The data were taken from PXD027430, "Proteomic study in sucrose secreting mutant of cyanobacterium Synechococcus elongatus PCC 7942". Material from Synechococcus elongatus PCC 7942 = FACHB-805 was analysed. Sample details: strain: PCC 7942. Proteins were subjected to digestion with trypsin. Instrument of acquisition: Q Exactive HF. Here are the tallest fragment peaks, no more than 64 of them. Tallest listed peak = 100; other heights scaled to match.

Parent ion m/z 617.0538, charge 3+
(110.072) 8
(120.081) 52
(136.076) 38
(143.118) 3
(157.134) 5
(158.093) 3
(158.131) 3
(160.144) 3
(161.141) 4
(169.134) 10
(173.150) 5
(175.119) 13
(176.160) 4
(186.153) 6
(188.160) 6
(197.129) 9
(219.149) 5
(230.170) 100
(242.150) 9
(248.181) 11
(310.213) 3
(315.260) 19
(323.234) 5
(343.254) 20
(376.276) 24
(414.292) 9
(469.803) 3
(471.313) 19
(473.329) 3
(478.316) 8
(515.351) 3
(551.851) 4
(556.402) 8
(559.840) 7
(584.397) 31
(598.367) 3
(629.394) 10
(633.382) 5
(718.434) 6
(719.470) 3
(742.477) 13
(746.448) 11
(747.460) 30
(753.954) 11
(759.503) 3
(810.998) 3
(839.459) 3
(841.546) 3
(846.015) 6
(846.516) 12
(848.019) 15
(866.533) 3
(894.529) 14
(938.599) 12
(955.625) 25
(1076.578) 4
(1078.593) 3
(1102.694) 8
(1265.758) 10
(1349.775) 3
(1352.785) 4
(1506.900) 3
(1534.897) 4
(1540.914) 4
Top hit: [TMT6plex]-IAGIYFPVLNRK[TMT6plex]
Chance of being right: 99%
Modified residues: a TMT 6/10/11-plex tag on the N-terminus and a TMT 6/10/11-plex tag on K12; Chemical formula: C83[13C]8H147N19[15N]2O19; Theoretical neutral mass: 1848.1391 Da; Share of listed intensity explained: 76%; Bond coverage: 8 of 11; Protein's organism: Synechococcus elongatus
Fragment assignments: 120.081 = imm(F), 136.076 = imm(Y), 169.134 = int(PV-28), 197.129 = int(PV), 230.170 = cleaved tag, 242.150 = int(AGI), 310.213 = int(PVL), 315.260 = a1, 343.254 = b1, 376.276 = y1, 414.292 = b2, 469.803 = y6-17^2, 471.313 = b3, 478.316 = y6^2, 515.351 = y2-17, 551.851 = y7^2, 556.402 = a4, 584.397 = b4, 629.394 = y3-17, 633.382 = y8^2, 718.434 = y10^2, 719.470 = a5, 742.477 = y4-17, 747.460 = b5, 753.954 = y11^2, 759.503 = y4, 841.546 = y5-17, 866.533 = a6, 894.529 = b6, 938.599 = y6-17, 955.625 = y6, 1102.694 = y7, 1265.758 = y8, 1506.900 = y11